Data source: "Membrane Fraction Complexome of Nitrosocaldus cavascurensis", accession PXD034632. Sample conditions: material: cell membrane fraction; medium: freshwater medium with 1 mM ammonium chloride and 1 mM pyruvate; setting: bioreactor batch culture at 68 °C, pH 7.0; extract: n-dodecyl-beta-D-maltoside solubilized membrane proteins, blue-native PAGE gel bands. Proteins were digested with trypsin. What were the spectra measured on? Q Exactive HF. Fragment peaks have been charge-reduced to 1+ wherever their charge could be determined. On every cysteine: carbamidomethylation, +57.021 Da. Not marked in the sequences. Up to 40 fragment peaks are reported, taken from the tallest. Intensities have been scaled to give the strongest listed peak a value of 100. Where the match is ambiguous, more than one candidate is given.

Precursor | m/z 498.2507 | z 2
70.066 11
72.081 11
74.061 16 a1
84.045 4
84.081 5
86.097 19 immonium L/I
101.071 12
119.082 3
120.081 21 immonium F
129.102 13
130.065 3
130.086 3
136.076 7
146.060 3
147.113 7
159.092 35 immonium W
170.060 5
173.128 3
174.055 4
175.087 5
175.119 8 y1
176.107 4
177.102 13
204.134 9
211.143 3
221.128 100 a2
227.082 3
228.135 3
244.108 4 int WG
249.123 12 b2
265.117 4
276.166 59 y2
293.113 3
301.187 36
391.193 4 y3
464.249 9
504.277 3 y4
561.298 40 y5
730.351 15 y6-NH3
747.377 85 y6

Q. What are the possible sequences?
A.
  TFWGLDTR (confidence 99%)

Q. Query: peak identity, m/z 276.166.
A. m/z 276.166 = y2; the last 2 residues (TR), charge 1+.

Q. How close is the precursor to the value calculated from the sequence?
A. Since the calculated m/z is 498.2509, the error works out to -0.4 ppm.